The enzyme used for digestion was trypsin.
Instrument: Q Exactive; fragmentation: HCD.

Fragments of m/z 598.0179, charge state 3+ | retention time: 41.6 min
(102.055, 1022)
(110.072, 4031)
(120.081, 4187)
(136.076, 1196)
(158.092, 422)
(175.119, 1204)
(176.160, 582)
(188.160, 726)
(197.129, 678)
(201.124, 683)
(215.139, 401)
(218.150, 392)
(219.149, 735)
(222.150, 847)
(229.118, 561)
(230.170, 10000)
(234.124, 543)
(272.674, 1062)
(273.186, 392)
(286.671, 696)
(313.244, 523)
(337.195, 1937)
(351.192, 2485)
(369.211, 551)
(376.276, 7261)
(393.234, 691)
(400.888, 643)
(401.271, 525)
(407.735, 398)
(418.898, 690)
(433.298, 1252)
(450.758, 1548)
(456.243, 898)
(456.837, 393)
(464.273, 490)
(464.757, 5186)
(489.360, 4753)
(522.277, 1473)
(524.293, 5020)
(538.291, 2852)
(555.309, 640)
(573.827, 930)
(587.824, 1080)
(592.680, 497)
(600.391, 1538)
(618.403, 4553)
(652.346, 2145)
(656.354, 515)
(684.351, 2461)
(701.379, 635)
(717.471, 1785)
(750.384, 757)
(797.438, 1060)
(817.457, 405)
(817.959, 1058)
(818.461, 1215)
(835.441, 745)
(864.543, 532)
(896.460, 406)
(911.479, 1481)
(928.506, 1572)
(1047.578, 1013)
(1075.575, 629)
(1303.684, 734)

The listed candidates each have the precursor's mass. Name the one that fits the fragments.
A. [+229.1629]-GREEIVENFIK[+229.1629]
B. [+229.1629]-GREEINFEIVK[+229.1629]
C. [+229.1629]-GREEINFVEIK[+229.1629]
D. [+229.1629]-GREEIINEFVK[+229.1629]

C, namely [+229.1629]-GREEINFVEIK[+229.1629]. b and y ions matched: 9 for A, 12 for B, 17 for C and 7 for D.

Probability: 99%
Interpreted peaks:
* 102.055 = immonium E
* 120.081 = immonium F
* 201.124 = VE-CO internal
* 222.150 = b(2)++
* 229.118 = VE internal
* 230.170 = tag ion
* 286.671 = b(3)++
* 351.192 = b(4)++
* 376.276 = y(1)
* 407.735 = b(5)++
* 456.243 = b(6)-NH3++
* 464.757 = b(6)++
* 489.360 = y(2)
* 538.291 = b(7)++
* 555.309 = b(3)-NH3
* 587.824 = b(8)++
* 600.391 = y(3)-H2O
* 618.403 = y(3)
* 652.346 = b(9)++
* 684.351 = b(4)-NH3
* 701.379 = b(4)
* 717.471 = y(4)
* 797.438 = b(5)-NH3
* 864.543 = y(5)
* 911.479 = b(6)-NH3
* 928.506 = b(6)
* 1047.578 = a(7)
* 1075.575 = b(7)
* 1303.684 = b(9)